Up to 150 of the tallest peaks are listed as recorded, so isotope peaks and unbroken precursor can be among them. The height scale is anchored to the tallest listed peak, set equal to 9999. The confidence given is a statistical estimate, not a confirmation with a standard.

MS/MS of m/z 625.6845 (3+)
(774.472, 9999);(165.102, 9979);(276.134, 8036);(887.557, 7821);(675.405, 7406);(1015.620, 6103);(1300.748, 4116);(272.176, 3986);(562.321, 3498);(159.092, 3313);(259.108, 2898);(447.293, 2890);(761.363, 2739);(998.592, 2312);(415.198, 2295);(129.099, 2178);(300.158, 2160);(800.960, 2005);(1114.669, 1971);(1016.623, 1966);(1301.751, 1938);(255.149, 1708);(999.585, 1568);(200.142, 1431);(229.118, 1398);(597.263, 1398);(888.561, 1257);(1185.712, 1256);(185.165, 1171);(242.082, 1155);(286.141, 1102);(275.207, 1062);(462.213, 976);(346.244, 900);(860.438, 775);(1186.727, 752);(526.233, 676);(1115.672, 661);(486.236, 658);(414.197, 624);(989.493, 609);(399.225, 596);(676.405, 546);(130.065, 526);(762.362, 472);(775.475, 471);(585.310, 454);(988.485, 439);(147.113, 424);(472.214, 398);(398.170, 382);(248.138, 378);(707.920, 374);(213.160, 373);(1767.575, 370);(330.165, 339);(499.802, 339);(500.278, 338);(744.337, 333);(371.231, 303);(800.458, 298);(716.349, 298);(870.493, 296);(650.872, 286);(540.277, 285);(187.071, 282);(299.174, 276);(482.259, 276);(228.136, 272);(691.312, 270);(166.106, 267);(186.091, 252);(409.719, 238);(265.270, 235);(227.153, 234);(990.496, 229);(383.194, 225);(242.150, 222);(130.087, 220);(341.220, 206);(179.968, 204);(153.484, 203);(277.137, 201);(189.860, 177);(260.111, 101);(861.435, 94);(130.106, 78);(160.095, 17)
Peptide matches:
* FQWLDAVQIVLDTAKK, secure
Modified residues: none
Mass error: +0.8 ppm
Matched intensity: 71%
Bonds covered: 14 of 15
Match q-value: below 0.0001
Precursor neutral mass: 1874.032 Da
Identified fragments:
774.472  y7
276.134  b2
887.557  y8
675.405  y6
1015.620  y9
1300.748  y12
562.321  y5
159.092  imm. W
259.108  b2-NH3
447.293  y4
761.363  b6
998.592  y9-NH3
415.198  internal WLD
1114.669  y10
1016.623  y9 M+1
1301.751  y12 M+1
229.118  internal LD
888.561  y8 M+1
1185.712  y11
185.165  internal IV-CO
286.141  internal DAV
275.207  y2
462.213  b3
346.244  y3
860.438  b7
1115.672  y10 M+1
486.236  internal WLDA
414.197  internal DAVQ
399.225  internal LDAV
676.405  y6 M+1
762.362  b6 M+1
775.475  y7 M+1
988.485  b8
147.113  y1
248.138  a2
213.160  internal IV
330.165  internal LDT
499.802  y9-NH3++
744.337  b6-NH3
800.458  y14++
650.872  y12++
187.071  internal DA
228.136  internal VQ
242.150  internal QI
130.087  y1-NH3
341.220  internal VQI
277.137  b2 M+1
260.111  b2-NH3 M+1
861.435  b7 M+1
160.095  imm. W M+1

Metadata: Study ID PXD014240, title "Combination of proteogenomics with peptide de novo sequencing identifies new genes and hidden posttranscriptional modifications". The origin of the sample is Sordaria macrospora. Sample conditions: strain: R19027 (wild type); genotype: wild type; genome: PRJNA391581; material: mycelium; time: 7 days; medium: BMM liquid medium; method: trypsin digestion, pH 8. The peptides come from proteins digested with trypsin.